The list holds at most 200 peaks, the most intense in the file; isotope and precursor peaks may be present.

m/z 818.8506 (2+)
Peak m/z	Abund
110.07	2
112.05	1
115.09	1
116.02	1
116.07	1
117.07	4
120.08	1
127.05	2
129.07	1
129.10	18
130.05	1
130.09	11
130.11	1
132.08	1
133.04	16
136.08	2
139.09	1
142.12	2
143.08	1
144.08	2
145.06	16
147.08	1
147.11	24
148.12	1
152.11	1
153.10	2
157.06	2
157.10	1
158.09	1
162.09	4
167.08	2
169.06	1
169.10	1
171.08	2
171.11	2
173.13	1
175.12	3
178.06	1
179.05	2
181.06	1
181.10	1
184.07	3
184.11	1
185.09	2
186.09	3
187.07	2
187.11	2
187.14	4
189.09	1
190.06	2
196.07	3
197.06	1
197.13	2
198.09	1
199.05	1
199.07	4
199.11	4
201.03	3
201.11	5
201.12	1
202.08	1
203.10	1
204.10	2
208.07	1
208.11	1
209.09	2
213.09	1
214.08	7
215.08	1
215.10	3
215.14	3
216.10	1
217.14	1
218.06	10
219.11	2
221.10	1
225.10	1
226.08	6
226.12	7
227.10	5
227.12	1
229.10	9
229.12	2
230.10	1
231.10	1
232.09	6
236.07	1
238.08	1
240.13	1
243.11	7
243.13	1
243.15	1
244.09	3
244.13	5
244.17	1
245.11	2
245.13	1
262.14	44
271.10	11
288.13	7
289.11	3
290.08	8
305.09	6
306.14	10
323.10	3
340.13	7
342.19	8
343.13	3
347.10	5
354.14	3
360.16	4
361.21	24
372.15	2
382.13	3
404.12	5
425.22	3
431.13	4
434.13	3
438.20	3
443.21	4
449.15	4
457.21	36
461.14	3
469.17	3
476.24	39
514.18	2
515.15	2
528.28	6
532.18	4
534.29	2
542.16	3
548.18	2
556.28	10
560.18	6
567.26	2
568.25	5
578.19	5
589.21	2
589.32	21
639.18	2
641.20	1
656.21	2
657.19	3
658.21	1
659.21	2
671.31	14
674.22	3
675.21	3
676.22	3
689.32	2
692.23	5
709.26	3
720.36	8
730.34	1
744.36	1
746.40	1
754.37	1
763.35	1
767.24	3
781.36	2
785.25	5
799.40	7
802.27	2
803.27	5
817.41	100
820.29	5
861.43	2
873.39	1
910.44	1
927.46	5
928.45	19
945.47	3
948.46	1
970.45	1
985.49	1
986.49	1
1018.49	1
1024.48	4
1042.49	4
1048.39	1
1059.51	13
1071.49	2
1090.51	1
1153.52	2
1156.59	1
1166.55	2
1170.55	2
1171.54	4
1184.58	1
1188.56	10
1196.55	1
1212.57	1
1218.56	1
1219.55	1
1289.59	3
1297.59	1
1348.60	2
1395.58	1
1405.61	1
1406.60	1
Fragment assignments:
ion	m/z
a2	117.07
b2-H2O	127.05
y1-H2O	129.10
y1-NH3	130.09
y1-H2O isotope	130.11
imm. C(cam)	133.04
b2	145.06
y1	147.11
y1 isotope	148.12
GSG-H2O internal	184.07
DV-CO internal	187.11
GC[+57.0215]-CO internal	190.06
PM-CO internal	201.11
LD-CO internal	201.12
GSG internal	202.08
a3	204.10
b3-H2O	214.08
b3-H2O isotope	215.08
DV internal	215.10
EN-CO internal	216.10
ML-CO internal	217.14
GC[+57.0215] internal	218.06
EN-H2O internal	226.08
QP internal	226.12
QP internal isotope	227.12
PM internal	229.10
LD internal	229.12
PM internal isotope	230.10
b3	232.09
NQ internal	243.11
EN internal	244.09
y2-H2O	244.13
y2-NH3	245.11
ML internal	245.13
y2	262.14
b4-H2O	271.10
b4	289.11
C[+57.0215]E internal	290.08
SGC[+57.0215] internal	305.09
PML internal	342.19
GC[+57.0215]E internal	347.10
ENQ-H2O internal	354.14
MLD internal	360.16
y3	361.21
ENQ internal	372.15
C[+57.0215]EN internal	404.12
b5-H2O	431.13
SGC[+57.0215]E internal	434.13
b5	449.15
PMLD internal	457.21
GC[+57.0215]EN internal	461.14
y4	476.24
C[+57.0215]ENQ internal	532.18
PMLDV internal	556.28
b6-H2O	560.18
b6	578.19
y5	589.32
PMLDVD internal	671.31
b7-H2O	674.22
b7-NH3	675.21
b7	692.23
y6	720.36
y7-H2O	799.40
b8-H2O	802.27
b8-NH3	803.27
y8-H2O	927.46
y8-NH3	928.45
y8	945.47
y9-NH3	1042.49
b10	1048.39
y9	1059.51
y10-H2O	1170.55
y10-NH3	1171.54
y10	1188.56
y11	1348.60
y12	1405.61
Candidate: SGSGC[+57.0215]ENQPMLDVDK
Confidence: almost certain, 99%
Alternatives: none in contention
Precursor error: -0.1 ppm; Matched intensity: 62%; Cleavages seen: 12 of 14

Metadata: Organisms in this study: Spodoptera frugiperda and Trichoplusia ni. Sample conditions: strain: Sf21; material: cells; extract: tryptic peptides, high pH reversed-phase prefractionated; method: MaxQuant Andromeda peak list, HCD FTMS. Protease for the digest: trypsin. Fragments with a clear isotope pattern were recalculated as singly charged ions.